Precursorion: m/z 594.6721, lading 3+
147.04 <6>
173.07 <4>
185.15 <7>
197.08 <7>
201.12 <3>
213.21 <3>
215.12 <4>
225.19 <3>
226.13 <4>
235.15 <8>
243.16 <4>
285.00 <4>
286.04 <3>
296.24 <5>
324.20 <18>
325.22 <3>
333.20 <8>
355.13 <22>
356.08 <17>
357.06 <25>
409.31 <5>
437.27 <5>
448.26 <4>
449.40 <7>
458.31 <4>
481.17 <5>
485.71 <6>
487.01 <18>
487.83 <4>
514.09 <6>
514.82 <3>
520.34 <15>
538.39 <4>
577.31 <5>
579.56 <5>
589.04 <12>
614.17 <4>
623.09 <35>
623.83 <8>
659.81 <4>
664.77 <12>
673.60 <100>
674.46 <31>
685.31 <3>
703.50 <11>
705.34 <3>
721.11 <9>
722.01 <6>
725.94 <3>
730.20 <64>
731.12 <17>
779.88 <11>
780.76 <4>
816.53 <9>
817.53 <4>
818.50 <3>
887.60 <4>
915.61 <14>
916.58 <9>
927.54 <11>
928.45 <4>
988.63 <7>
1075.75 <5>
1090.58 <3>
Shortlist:
1. (-17.03)-QIVLTSNKPLKEDSVK: 99%
Mods: cyclisation to pyroglutamate on the N-terminus; Theoretical neutral mass: 1780.9935 Da; Explained intensity: 57%; Cleavages seen: 11 of 15; Source protein: SLH domain-containing protein (Ccel_3398, B8I1Q1); Protein positions: 437-452; Measured neutral mass: 1780.994 Da; Order not shown by the fragments: Q1-I2, N7-K8, P9-L10, S14-V15
Fragment assignments: 147.04: y1, 197.08: a2, 225.19: b2, 296.24: a3, 324.20: b3, 333.20: y3, 437.27: b4, 448.26: y4, 458.31: y8 2+, 487.01: y13 3+, 520.34: b5-H2O or y14 3+, 538.39: b5, 577.31: y5, 579.56: y10 2+, 589.04: prec-H2O 3+, 623.09: y11 2+, 664.77: y12-H2O 2+ or y12-NH3 2+, 673.60: y12 2+, 705.34: y6, 721.11: y13-H2O 2+, 730.20: y13 2+, 779.88: y14 2+, 915.61: y8, 916.58: y8 isotope

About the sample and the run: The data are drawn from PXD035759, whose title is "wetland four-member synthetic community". Sample details: organism: Ruminiclostridium cellulolyticum + Desulfovibrio vulgaris + Methanospirillum hungatei + Methanosaeta concilii; strain: H10 + Hildenborough + JF-1 + GP6; material: cells (quad-culture cell pellet); medium: modified VM medium with 10 g/L cellulose. The enzyme used for digestion was trypsin. Spectra from LTQ Orbitrap Elite, fragmentation method HCD. Fragments were measured at unit resolution, so match them within 0.5 m/z.